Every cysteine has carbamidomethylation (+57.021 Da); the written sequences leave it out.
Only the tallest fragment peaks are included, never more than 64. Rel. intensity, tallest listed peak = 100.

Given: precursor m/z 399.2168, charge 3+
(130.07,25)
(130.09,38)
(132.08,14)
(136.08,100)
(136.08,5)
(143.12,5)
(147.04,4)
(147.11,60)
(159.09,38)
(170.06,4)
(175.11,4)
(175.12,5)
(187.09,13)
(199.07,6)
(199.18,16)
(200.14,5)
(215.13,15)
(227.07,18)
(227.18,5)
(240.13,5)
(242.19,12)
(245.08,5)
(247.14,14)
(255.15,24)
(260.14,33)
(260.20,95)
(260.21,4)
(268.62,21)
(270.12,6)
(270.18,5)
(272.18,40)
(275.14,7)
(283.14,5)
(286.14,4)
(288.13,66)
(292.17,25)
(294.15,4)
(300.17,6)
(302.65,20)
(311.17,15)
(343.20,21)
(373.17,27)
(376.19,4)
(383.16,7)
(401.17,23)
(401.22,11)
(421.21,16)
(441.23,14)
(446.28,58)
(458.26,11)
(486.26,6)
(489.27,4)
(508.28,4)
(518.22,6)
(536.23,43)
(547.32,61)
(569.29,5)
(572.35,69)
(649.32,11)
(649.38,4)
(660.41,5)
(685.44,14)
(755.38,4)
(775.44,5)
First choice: YKEDLTWLK
Estimated probability: 0.99
Elemental formula: C57H86N12O16
Calculated monoisotopic mass: 1194.6285 Da
Matched intensity: 68%
Bond coverage: 7 of 8
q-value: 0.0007
From protein: Nebulin (Neb, A0A571BF58)
Location: 6060-6068
Protein's organism: Mus musculus
Precursor neutral mass: 1194.629 Da
Fragment assignments:
- 147.11: y1
- 260.20: y2
- 446.28: y3
- 547.32: y4
- 660.41: y5
- 775.44: y6
- 292.17: b2
- 421.21: b3
- 536.23: b4
- 268.62: b4++
- 649.32: b5
- 130.09: y1-NH3
- 242.19: y2-H2O
- 215.13: y3-NH3++
- 508.28: y8-NH3++
- 275.14: b2-NH3
- 518.22: b4-H2O
- 227.07: int ED-H2O
- 245.08: int ED
- 260.14: int TW-CO
- 270.12: int TW-H2O
- 272.18: int WL-CO
- 288.13: int TW
- 300.17: int WL
- 373.17: int KED
- 401.22: int LTW
- 486.26: int KEDL
- 136.08: Imm-Y
- 159.09: Imm-W

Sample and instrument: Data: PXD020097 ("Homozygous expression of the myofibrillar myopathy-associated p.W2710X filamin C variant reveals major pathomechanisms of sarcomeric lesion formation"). Sample: Mus musculus. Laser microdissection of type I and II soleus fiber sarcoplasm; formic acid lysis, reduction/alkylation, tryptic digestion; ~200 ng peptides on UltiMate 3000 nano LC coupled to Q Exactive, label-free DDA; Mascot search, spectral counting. Sample details: material: soleus muscle fiber sarcoplasm, laser-microdissected; extract: tryptic digest. Proteins were digested with trypsin. For these measurements the instrument was Q Exactive.